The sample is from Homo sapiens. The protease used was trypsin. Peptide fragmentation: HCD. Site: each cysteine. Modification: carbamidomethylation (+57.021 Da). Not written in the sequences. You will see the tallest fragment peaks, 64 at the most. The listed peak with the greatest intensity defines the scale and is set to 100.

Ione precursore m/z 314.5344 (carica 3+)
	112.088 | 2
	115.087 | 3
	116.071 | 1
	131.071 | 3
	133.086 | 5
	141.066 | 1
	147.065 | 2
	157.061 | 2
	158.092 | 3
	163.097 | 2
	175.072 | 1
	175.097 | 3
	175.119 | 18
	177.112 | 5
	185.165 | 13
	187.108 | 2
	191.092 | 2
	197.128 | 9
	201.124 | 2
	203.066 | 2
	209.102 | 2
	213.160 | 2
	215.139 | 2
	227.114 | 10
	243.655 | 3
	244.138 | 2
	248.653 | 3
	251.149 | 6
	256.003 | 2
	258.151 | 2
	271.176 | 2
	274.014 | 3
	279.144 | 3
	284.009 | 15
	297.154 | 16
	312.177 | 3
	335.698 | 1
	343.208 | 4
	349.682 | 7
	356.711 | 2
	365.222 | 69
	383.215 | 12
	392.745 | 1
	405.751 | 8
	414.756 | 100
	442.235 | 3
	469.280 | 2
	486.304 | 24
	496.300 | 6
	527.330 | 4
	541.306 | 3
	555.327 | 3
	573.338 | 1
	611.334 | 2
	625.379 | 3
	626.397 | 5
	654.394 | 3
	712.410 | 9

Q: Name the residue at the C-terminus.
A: Residue: arginine (R).

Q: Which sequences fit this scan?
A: IVSRPTIR [very strong, 99%]

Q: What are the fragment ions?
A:
m/z 414.756: y7 2+
m/z 365.222: y6 2+
m/z 486.304: y4
m/z 175.119: y1
m/z 185.165: a2
m/z 712.410: y6-NH3
m/z 197.128: int(TI-H2O)
m/z 405.751: y7-H2O 2+
m/z 626.397: a6
m/z 343.208: int(VSR)
m/z 158.092: y1-NH3
m/z 654.394: b6
m/z 243.655: y4 2+
m/z 625.379: y5-NH3
m/z 244.138: int(SR)
m/z 213.160: b2
m/z 112.088: imm. R-NH3
m/z 215.139: int(TI)
m/z 469.280: y4-NH3
m/z 187.108: int(VS)
m/z 271.176: y2-NH3
m/z 356.711: y6-NH3 2+

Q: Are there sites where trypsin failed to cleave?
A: Zero missed sites.

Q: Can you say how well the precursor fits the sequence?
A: Error in ppm: -0.5 (calculated m/z 314.5345).

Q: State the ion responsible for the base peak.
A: m/z 414.756 is y7 2+: the last 7 residues (VSRPTIR), charge 2+.

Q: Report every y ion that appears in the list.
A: y1, y4, y6 and y7.